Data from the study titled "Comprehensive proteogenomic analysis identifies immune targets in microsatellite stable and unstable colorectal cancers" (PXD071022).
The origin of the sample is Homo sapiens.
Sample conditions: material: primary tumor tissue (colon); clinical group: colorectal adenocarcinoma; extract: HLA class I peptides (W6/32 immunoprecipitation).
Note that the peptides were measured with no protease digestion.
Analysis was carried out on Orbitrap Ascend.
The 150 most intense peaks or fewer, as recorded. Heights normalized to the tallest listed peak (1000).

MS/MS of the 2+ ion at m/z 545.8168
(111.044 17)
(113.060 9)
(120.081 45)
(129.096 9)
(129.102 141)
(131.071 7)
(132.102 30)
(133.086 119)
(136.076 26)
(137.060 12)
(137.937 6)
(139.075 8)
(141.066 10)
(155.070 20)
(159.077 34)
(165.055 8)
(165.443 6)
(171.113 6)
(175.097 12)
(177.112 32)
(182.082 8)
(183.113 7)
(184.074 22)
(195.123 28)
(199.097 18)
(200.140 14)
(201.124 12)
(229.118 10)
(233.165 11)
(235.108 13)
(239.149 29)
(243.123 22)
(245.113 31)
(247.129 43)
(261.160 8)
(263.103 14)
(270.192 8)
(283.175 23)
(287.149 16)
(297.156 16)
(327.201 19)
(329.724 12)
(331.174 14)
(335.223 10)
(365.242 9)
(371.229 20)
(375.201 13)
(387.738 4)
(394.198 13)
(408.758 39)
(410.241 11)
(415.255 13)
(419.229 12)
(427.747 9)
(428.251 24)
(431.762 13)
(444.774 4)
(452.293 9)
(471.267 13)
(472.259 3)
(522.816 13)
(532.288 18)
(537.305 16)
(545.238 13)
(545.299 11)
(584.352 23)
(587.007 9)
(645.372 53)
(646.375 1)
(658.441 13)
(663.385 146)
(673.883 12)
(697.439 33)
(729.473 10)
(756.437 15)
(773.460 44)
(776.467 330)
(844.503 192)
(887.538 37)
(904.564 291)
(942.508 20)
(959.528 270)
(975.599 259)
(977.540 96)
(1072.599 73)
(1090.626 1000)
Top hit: DAKIRIFDL (prob. 0.99)
PTMs: none
Elemental formula: C50H83N13O14
Monoisotopic mass: 1089.6182 Da
Precursor mass error: +0.7 ppm
Matched intensity: 72%
Bonds covered: 8 of 8
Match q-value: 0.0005
Neutral mass: 1089.619 Da
Residues whose order the peaks leave open: none
Matched peaks: 120.08 = immonium F, 132.10 = y1, 159.08 = a2, 200.14 = internal AK, 229.12 = y2-18, 233.17 = internal IF-28, 235.11 = internal FD-28, 247.13 = y2, 261.16 = internal IF, 263.10 = internal FD, 270.19 = internal IR, 297.16 = b3-18, 394.20 = y3, 410.24 = b4-18, 428.25 = b4, 471.27 = b8-18^2+, 532.29 = internal RIFD, 537.31 = prec-17^2+, 584.35 = b5, 645.37 = y5-18, 646.38 = y5-18 isotope, 663.39 = y5, 697.44 = b6, 776.47 = y6, 844.50 = b7, 887.54 = y7-17, 904.56 = y7, 942.51 = b8-17, 959.53 = b8, 975.60 = y8, 1090.63 = prec